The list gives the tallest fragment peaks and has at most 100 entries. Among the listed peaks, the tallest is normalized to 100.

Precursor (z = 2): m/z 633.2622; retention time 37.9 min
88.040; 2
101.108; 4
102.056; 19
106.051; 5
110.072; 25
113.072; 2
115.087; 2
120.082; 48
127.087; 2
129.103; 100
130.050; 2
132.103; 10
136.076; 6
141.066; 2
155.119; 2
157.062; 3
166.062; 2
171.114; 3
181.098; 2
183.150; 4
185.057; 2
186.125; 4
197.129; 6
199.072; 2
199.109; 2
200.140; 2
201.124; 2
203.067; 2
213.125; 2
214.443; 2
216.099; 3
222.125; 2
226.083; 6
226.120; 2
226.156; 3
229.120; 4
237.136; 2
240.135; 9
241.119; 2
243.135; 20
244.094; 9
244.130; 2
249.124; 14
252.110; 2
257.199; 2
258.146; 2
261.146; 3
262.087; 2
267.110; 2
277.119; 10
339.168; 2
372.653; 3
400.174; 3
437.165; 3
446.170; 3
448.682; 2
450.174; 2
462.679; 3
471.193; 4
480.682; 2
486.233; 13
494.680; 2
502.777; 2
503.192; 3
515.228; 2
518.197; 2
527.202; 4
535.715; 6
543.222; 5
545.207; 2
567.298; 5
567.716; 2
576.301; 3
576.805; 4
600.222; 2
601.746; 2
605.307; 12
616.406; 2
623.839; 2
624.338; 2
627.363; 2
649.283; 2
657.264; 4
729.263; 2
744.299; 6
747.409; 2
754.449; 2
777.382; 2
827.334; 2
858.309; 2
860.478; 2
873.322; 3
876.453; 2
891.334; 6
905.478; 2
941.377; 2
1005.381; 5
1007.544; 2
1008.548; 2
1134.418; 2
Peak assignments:
- 132.103: y1
- 261.146: y2
- 277.119: b2
- 543.222: b4
- 657.264: b5
- 744.299: b6
- 372.653: b6(2+)
- 891.334: b7
- 446.170: b7(2+)
- 1005.381: b8
- 503.192: b8(2+)
- 1134.418: b9
- 567.716: b9(2+)
- 243.135: y2-H2O
- 827.334: b7-CH4SO
- 873.322: b7-H2O
- 437.165: b7-H2O(2+)
- 941.377: b8-CH4SO
- 494.680: b8-NH3(2+)
- 249.124: a2
- 515.228: a4
- 102.056: Imm-E
- 110.072: Imm-H
- 120.082: Imm-F
Potential peptides: {"FEEHNSM[Oxidation]NEL": "99%"}
Modified residues: oxidation on M7
Molecular formula: C52H76N14O21S
Cleavages seen: 7 of 9
Protein match: Nucleolar and spindle-associated protein 1 (NUSAP1, Q9BXS6)
Position in protein: 210-219
Observed mass: 1264.510 Da
Stretches of unproven order: F1-E2, E3-H4
Probable second peptide in the scan: KEFEDKKVEL (2+), giving b2 258.146, y5 616.406, b5 649.283, b6 777.382, y7 860.478, b7 905.478, y8 1007.544

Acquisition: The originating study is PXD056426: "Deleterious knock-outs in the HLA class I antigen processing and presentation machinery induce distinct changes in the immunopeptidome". In terms of species, the sample is from Homo sapiens. Protease treatment was omitted before the peptides were measured. These are HCD spectra acquired on Q Exactive HF.